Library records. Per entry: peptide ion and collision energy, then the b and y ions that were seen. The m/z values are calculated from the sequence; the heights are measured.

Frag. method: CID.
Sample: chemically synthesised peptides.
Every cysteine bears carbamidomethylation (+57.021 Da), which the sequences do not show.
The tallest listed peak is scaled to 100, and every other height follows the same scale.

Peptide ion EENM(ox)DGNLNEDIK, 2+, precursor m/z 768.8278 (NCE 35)
(259.092 2) b2
(260.197 16) y2
(366.200 1) y6++
(373.135 1) b3
(375.224 27) y3
(504.266 31) y4
(509.246 2) y9++
(520.171 4) b4
(618.309 100) y5
(635.198 10) b5
(639.785 91) y11++
(692.219 4) b6
(704.306 3) y12++
(731.393 52) y6
(806.262 5) b7
(845.436 15) y7
(902.458 93) y8
(919.346 11) b8
(1017.485 46) y9
(1033.389 6) b9
(1162.432 8) b10
(1164.520 5) y10
(1277.459 13) b11
(1278.563 19) y11
(1390.543 17) b12
(1407.606 1) y12

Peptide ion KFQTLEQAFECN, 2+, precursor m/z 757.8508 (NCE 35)
(276.171 8) b2
(293.091 37) y2
(374.205 1) b6++
(404.229 26) b3
(422.134 24) y3
(438.235 2) b7++
(505.277 8) b4
(547.287 2) b9++
(569.202 48) y4
(611.809 11) b10++
(618.361 79) b5
(640.240 39) y5
(691.824 47) b11++
(747.404 46) b6
(768.298 22) y6
(875.462 49) b7
(897.341 72) y7
(946.499 78) b8
(1010.425 11) y8
(1093.568 100) b9
(1111.472 19) y9
(1222.610 79) b10
(1239.531 5) y10
(1382.641 5) b11
(1386.599 1) y11

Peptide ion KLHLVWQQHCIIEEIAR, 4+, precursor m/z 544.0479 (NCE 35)
(175.119 4) y1
(180.124 1) y3++
(190.126 1) b3++
(242.186 7) b2
(246.156 16) y2
(259.831 1) b6+++
(296.202 14) b5++
(302.517 1) b7+++
(309.166 3) y5++
(359.240 22) y3
(365.708 7) y6++
(379.245 4) b3
(389.242 6) b6++
(390.889 2) b9+++
(422.250 1) y7++
(423.552 2) y10+++
(444.233 27) b10+++
(453.271 5) b7++
(466.238 1) y11+++
(481.927 45) b11+++
(488.283 44) y4
(492.329 8) b4
(502.266 5) y8++
(517.301 4) b8++
(519.622 33) b12+++
(528.265 10) y12+++
(561.287 3) y13+++
(562.636 17) b13+++
(570.795 3) y9++
(585.830 7) b9++
(591.398 8) b5
(605.651 13) b14+++
(617.325 74) y5
(634.824 3) y10++
(643.345 2) b15+++
(644.668 3) y15+++
(665.846 11) b10++
(667.024 3) b16+++
(682.363 4) y16+++
(698.854 4) y11++
(722.388 100) b11++
(730.409 17) y6
(777.477 1) b6
(778.930 39) b12++
(791.893 36) y12++
(841.428 2) y13++
(843.451 20) b13++
(843.493 20) y7
(897.970 1) y14++
(905.536 1) b7
(907.972 17) b14++
(1003.524 1) y8
(1033.594 1) b8
(1170.653 1) b9

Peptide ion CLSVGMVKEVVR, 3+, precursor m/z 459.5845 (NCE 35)
(137.597 1) y2++
(175.119 2) y1
(187.132 2) y3++
(251.653 1) y4++
(274.122 7) b2
(274.187 7) y2
(315.700 3) y5++
(361.154 2) b3
(365.235 3) y6++
(373.256 2) y3
(438.228 3) b8++
(459.265 1) y8++
(460.222 1) b4
(502.298 7) y4
(508.800 8) y9++
(517.244 1) b5
(552.283 100) b10++
(552.316 100) y10++
(601.817 1) b11++
(608.858 6) y11++
(630.393 5) y5
(648.284 1) b6
(729.462 2) y6
(747.353 1) b7
(875.448 1) b8
(917.524 1) y8
(1004.490 1) b9
(1016.592 1) y9

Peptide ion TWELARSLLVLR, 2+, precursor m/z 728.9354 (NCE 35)
(288.134 19) b2
(288.203 19) y2
(379.203 1) b6++
(387.271 7) y3
(417.177 14) b3
(464.309 3) y8++
(500.355 14) y4
(520.851 67) y9++
(530.261 4) b4
(535.803 3) b9++
(585.338 14) b10++
(585.372 14) y10++
(601.298 9) b5
(613.440 19) y5
(641.880 8) b11++
(678.411 11) y11++
(700.472 100) y6
(757.399 13) b6
(844.431 7) b7
(856.573 4) y7
(927.610 2) y8
(957.515 13) b8
(1040.694 2) y9
(1070.599 27) b9
(1169.668 44) b10
(1169.736 44) y10
(1282.752 50) b11

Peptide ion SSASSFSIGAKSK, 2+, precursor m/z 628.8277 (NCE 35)
(234.145 17) y2
(246.108 4) b3
(302.195 1) y6++
(333.140 7) b4
(362.240 15) y3
(419.245 4) y8++
(420.173 2) b5
(433.277 13) y4
(462.761 9) y9++
(490.298 83) y5
(506.277 35) y10++
(512.259 3) b11++
(541.796 100) y11++
(567.241 8) b6
(585.312 29) y12++
(603.382 41) y6
(654.273 3) b7
(690.414 89) y7
(767.357 3) b8
(824.378 2) b9
(837.483 75) y8
(895.416 5) b10
(924.515 69) y9
(1011.547 49) y10
(1023.511 6) b11
(1082.584 20) y11
(1110.543 12) b12
(1169.616 1) y12

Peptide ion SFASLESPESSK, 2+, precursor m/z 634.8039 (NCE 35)
(234.145 3) y2
(235.108 17) b2
(306.145 12) b3
(321.177 14) y3
(382.177 1) y7++
(393.177 9) b4
(438.719 2) y8++
(450.219 4) y4
(482.235 1) y9++
(506.261 21) b5
(517.754 12) y10++
(547.272 36) y5
(591.288 2) y11++
(722.336 13) b7
(763.347 100) y7
(819.388 1) b8
(876.431 27) y8
(948.431 6) b9
(963.463 40) y9
(1034.500 44) y10
(1035.463 12) b10
(1122.495 3) b11

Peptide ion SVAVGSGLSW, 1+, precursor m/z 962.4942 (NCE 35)
(292.129 7) y2
(357.213 3) b4
(405.213 2) y3
(414.235 7) b5
(462.235 3) y4
(501.267 14) b6
(549.267 14) y5
(558.288 9) b7
(606.288 79) y6
(671.372 56) b8
(705.357 100) y7
(758.404 88) b9
(776.394 86) y8
(875.462 1) y9

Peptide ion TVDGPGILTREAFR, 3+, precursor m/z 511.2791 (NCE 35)
(175.119 1) y1
(197.116 1) y3++
(201.123 6) b2
(316.150 1) b3
(322.187 1) y2
(339.688 1) y5++
(373.172 1) b4
(390.212 1) y6++
(393.224 1) y3
(446.754 1) y7++
(470.225 1) b5
(503.296 1) y8++
(522.267 1) y4
(527.246 1) b6
(531.806 1) y9++
(570.306 1) b11++
(580.333 2) y10++
(608.844 5) y11++
(640.330 1) b7
(666.357 100) y12++
(679.359 1) b13++
(715.891 1) y13++
(753.414 1) b8
(779.416 1) y6
(854.462 1) b9
(892.500 1) y7
(1010.563 1) b10
(1159.658 1) y10
(1210.643 1) b12